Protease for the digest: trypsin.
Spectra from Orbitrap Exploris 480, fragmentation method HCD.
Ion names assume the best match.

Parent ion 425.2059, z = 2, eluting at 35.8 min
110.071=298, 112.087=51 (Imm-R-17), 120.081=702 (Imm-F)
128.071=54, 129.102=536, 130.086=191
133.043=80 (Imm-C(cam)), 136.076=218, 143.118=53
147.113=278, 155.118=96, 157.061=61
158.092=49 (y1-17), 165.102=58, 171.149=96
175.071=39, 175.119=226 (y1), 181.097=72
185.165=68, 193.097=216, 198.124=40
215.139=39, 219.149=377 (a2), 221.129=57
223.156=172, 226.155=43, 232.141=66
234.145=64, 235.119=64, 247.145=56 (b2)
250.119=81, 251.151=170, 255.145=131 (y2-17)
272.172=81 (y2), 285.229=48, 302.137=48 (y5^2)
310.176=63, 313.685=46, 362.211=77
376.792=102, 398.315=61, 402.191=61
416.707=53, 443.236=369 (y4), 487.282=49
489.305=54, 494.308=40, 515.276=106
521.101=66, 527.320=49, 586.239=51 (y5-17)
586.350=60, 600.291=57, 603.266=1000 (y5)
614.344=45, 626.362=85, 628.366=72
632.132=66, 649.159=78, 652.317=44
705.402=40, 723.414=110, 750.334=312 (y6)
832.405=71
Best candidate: VFC[Carbamidomethyl]GNPR (98%)
Mods: carbamidomethylation on C3
Elemental formula: C36H56N12O10S
Mass error: +1.1 ppm
Matched intensity: 43%
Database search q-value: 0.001
Stretches of unproven order: G4-N5